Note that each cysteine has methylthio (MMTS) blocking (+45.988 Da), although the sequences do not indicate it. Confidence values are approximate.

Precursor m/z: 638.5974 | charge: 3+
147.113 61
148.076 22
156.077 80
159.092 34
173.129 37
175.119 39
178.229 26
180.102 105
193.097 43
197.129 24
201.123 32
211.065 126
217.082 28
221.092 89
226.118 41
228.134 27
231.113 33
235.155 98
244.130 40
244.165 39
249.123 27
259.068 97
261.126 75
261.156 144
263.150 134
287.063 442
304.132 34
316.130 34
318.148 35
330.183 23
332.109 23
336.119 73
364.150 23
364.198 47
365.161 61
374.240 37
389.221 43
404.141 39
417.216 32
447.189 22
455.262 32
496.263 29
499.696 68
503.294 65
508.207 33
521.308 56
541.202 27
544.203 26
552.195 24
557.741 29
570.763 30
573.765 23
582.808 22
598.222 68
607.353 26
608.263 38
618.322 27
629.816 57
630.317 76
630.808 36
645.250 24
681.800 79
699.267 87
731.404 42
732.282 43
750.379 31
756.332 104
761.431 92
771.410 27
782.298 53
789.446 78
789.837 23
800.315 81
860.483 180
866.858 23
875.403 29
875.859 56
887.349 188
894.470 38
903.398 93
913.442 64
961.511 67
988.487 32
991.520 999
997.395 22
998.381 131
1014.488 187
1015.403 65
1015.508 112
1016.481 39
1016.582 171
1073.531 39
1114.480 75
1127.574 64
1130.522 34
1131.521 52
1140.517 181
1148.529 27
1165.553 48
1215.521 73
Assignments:
y1	156.077
a2	193.097
b2	221.092
int(DSE)	332.109
b3	336.119
int(SEF)	364.150
y3	404.141
y9-NH3²⁺	499.696
y9²⁺	508.207
y4	541.202
b5	552.195
y10²⁺	557.741
y5	598.222
y11²⁺	608.263
y12²⁺	681.800
b6	699.267
b7-H2O	782.298
y14²⁺	789.837
b7	800.315
y16-H2O²⁺	866.858
y16²⁺	875.859
y8	887.349
y9-H2O	997.395
y9-NH3	998.381
y9	1015.403
b10	1114.480
b11	1215.521
Proposed peptide: YGDSEFTVQSTTGHCVH
Assignment confidence: very strong
Formula: C80H116N22O29S2
Calculated mass: 1912.7720 Da
Precursor mass error: -0.8 ppm
Explained intensity: 23%
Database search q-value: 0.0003
Protein's organism: Mus musculus
Neutral mass: 1912.770 Da
Order taken from the database: S4-E5, C15-V16

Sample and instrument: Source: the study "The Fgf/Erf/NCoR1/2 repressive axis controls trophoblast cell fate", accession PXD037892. The sample derives from Mus musculus. Conditions of this sample: strain: TSGFP trophoblast stem cell line; material: trophoblast stem cells; genotype: Tbl1x-3xFlag overexpression; treatment: PD0325901; dose: 3 µM; extract: anti-FLAG co-immunoprecipitation of nuclear extract, on-bead digest; method: Orbitrap Fusion Lumos. Peptides were generated by digestion with trypsin. Fragmentation by HCD.